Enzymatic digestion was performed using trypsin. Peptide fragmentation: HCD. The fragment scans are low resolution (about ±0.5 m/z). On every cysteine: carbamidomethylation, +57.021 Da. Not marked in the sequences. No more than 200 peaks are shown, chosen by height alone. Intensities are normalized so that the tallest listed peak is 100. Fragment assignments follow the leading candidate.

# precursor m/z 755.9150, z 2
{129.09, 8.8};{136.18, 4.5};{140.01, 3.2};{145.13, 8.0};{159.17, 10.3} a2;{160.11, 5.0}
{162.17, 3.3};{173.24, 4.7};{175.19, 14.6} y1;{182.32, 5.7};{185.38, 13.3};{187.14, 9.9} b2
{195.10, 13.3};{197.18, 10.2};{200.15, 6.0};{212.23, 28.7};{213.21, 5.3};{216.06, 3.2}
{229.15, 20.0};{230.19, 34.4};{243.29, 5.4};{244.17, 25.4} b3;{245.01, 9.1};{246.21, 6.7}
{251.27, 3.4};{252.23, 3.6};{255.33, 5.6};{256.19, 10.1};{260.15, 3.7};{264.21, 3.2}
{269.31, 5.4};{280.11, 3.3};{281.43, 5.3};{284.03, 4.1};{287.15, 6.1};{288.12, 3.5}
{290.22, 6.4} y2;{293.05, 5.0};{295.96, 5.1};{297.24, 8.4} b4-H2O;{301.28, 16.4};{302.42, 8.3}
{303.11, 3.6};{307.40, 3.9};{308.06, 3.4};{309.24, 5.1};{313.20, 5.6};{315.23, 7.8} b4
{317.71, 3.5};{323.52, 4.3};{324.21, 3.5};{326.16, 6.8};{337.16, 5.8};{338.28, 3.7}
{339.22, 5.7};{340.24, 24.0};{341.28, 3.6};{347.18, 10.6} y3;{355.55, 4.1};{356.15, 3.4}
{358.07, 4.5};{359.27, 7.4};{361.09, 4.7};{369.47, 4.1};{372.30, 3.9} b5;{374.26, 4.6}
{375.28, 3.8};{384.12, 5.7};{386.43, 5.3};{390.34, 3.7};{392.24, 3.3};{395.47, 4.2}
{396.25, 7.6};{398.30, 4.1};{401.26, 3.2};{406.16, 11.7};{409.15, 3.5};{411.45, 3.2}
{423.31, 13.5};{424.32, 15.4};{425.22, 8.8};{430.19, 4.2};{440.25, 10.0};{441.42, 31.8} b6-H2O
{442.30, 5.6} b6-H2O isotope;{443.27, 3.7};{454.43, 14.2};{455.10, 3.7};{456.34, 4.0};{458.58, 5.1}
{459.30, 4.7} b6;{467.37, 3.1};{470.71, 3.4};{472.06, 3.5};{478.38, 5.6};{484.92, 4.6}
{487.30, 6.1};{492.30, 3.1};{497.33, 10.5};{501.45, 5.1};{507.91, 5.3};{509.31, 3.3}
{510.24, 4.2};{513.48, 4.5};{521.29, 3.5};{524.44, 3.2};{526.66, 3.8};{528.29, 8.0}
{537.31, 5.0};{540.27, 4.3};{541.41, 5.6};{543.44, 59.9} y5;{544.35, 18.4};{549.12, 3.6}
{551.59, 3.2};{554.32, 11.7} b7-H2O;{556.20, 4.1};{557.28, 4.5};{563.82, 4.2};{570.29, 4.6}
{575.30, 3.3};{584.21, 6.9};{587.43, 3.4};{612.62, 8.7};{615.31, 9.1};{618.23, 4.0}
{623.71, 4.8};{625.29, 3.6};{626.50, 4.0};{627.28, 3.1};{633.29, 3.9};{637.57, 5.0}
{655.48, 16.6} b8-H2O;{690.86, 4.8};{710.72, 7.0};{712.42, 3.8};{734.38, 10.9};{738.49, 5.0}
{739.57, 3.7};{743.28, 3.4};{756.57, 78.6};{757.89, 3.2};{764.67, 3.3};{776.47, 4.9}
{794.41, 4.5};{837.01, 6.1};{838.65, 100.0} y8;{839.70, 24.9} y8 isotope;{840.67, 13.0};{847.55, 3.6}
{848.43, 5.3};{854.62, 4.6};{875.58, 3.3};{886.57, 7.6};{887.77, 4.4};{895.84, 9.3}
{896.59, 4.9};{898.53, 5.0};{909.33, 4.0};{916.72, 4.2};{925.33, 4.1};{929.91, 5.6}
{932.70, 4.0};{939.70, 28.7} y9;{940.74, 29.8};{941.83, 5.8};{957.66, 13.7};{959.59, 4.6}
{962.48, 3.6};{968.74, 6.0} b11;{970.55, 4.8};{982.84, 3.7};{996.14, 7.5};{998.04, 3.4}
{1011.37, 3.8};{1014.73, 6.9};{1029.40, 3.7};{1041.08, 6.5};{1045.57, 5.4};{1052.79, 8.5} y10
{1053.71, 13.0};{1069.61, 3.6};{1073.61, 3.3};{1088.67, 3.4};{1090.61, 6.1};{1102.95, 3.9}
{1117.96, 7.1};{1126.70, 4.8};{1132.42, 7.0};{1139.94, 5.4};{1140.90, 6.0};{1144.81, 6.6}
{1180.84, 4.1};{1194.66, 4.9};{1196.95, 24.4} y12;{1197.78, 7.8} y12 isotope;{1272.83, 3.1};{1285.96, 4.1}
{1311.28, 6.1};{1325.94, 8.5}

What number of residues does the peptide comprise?
A total of 16 residues.

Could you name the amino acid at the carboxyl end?
Arginine, symbol R.

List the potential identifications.
SVGAGSLTPVVPVGDR
ID confidence: 0.99

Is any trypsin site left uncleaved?
There are none.

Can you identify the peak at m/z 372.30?
Ion: b5. m/z: 372.30. Corresponds to the first 5 residues (SVGAG), charge 1+.